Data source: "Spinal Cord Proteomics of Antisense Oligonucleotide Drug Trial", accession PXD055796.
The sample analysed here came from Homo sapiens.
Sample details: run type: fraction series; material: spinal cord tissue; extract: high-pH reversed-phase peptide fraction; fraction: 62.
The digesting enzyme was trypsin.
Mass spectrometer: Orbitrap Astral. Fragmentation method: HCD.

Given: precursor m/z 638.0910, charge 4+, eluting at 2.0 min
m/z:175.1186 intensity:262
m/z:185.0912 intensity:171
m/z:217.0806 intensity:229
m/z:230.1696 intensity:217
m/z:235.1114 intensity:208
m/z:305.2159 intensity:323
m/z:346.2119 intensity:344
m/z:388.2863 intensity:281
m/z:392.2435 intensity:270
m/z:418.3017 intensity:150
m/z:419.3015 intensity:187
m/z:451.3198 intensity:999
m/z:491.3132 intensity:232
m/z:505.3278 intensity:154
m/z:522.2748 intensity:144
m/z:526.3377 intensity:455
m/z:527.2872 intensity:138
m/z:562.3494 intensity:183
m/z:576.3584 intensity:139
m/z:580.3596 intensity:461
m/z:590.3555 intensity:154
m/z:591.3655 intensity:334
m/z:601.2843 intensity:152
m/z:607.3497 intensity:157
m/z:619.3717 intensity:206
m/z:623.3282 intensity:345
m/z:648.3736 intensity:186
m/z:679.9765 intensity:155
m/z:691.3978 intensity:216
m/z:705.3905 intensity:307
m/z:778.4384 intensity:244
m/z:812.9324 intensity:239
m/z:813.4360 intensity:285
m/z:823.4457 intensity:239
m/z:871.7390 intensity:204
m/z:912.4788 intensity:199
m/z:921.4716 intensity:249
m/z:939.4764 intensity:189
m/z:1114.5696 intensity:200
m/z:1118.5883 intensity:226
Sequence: (tmtpro)-SVAGK(tmtpro)EDNTDTDQEK(tmtpro)
Probability: 99%
Alternative assignments: none
PTMs: a TMTpro tag on the N-terminus, a TMTpro tag on K5 and a TMTpro tag on K15
Bonds covered: 12 of 14
Protein: Kinesin-like protein KIF21A (KIF21A, Q7Z4S6)
Position in protein: 571-585
Observed mass: 2548.335 Da
Peak labels:
451.3198  y1
580.3596  y2
823.4457  y4
392.2435  b1
491.3132  b2
562.3494  b3
619.3717  b4
526.3377  b5++
648.3736  b7++
705.3905  b8++
813.4360  b10++
921.4716  b12++
691.3978  y3-NH3
217.0806  int TD
305.2159  tag ion